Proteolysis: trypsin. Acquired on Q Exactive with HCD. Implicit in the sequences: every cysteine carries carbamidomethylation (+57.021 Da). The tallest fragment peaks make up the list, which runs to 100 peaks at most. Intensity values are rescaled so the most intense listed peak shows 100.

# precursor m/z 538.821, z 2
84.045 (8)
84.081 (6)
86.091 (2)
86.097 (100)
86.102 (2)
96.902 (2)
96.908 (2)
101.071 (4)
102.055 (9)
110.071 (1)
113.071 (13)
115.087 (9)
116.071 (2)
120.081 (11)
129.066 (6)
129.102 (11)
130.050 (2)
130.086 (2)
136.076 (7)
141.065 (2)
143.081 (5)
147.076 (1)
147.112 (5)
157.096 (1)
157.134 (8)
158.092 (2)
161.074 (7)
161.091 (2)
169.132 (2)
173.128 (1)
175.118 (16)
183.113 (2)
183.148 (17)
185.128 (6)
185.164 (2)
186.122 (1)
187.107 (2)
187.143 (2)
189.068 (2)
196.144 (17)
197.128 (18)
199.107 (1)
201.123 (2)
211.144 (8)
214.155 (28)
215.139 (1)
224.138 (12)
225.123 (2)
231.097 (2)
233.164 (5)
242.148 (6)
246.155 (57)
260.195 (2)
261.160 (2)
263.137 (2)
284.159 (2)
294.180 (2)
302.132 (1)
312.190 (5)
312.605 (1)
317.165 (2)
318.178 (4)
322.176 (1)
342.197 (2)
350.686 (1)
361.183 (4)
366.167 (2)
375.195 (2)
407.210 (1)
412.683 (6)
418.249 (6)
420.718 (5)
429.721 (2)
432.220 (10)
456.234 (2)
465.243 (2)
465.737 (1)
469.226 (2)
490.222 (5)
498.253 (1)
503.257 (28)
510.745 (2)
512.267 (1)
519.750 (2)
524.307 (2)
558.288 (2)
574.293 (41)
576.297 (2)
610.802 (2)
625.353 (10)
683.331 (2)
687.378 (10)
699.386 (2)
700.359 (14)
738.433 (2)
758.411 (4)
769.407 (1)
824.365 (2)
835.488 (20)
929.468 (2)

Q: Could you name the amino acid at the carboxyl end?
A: Lysine, i.e. K.

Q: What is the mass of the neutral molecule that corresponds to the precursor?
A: In daltons, 1075.627, from (m/z − 1.00728) × 2.

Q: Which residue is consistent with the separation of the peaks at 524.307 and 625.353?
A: Gap: 101.046 | Match: threonine (T) | Residue mass: 101.048

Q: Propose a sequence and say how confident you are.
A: QLPLTTYLK, very high

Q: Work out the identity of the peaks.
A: 84.045 imm(Q-NH3); 84.081 imm(K-NH3); 86.097 imm(L/I); 101.071 a1; 129.102 y1-H2O; 130.086 y1-NH3; 136.076 imm(Y); 147.112 y1; 214.155 a2; 224.138 b2-H2O; 225.123 b2-NH3; 242.148 b2; 260.195 y2; 294.180 PLT-H2O internal; 312.190 PLT internal; 322.176 b3-NH3; 366.167 TTY internal; 418.249 y7++; 524.307 y4; 576.297 PLTTY internal; 625.353 y5; 738.433 y6; 835.488 y7

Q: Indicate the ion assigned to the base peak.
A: The ion observed at m/z 86.097 is imm(L/I). It represents the immonium ion of leucine or isoleucine.

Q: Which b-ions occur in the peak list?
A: b2.